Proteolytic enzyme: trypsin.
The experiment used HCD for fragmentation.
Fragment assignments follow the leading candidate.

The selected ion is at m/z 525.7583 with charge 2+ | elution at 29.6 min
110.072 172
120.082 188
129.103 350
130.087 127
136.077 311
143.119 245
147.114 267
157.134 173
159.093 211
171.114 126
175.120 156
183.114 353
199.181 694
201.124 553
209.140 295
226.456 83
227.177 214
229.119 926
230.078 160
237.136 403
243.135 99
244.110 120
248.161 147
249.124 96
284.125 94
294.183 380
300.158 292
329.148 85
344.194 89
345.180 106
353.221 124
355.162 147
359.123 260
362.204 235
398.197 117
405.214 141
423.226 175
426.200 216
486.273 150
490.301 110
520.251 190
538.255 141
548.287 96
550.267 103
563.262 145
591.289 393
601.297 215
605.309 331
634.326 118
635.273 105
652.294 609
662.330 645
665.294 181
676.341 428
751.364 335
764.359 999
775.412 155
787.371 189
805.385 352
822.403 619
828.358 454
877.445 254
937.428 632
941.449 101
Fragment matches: y1 +K (147.114), y2 +F (294.183), y3 +E (423.226), y4 +D (538.255), y5 +N (652.294), y6 +V (751.364), y7 +A (822.403), y8 +D (937.428), b2 +LD (229.119), b3 +A (300.158), y1-H2O (129.103), y1-NH3 (130.087), y3-H2O (405.214), y5-NH3 (635.273), y7-NH3 (805.385), a2 (201.124), VND internal (329.148), NDE internal (359.123), imm F (120.082)
Leading candidate: LDAVNDEFK - 0.99
Formula: C46H71N11O17; Theoretical neutral mass: 1049.5029 Da; Precursor error: -0.8 ppm; Backbone bonds with an ion: 8 of 8; Order not shown by the fragments: none